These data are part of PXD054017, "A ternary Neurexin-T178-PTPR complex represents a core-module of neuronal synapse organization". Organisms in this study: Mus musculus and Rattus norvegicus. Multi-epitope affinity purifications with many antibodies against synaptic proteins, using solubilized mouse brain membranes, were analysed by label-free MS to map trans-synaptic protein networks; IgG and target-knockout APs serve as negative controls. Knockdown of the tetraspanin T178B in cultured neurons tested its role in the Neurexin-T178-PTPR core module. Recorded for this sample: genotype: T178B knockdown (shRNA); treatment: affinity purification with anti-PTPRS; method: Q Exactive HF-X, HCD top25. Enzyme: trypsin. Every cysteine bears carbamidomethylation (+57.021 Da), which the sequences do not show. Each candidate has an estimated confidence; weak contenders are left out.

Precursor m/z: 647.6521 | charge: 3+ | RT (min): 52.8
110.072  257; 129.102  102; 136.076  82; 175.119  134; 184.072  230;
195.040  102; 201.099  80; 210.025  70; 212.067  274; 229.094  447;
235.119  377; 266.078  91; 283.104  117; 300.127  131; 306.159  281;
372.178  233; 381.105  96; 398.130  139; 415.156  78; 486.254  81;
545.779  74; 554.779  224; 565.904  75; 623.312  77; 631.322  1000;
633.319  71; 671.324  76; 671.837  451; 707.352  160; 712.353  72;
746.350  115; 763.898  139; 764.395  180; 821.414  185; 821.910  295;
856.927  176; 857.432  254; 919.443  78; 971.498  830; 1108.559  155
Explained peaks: [(110.072, "imm(H)"), (175.119, "y1"), (201.099, "a2"), (212.067, "b2-17"), (229.094, "b2"), (235.119, "internal-PH"), (283.104, "b3-17"), (300.127, "b3"), (306.159, "y2"), (372.178, "internal-PHH"), (398.130, "b4-17"), (415.156, "b4"), (486.254, "y8^2+"), (545.779, "y9-18^2+"), (554.779, "y9^2+"), (623.312, "y10^2+"), (631.322, "y5"), (671.837, "y11^2+"), (707.352, "y12^2+"), (712.353, "internal-PHHPKD"), (746.350, "y6"), (763.898, "y13^2+"), (764.395, "y13^2+ M+1"), (821.414, "y14^2+"), (821.910, "y14^2+ M+1"), (856.927, "y15^2+"), (857.432, "y15^2+ M+1"), (971.498, "y8"), (1108.559, "y9")]
Candidate sequences:
1. NNADLAPHHPKDPVEMR (prob. 99%)
PTMs: none | Elemental formula: C82H129N27O26S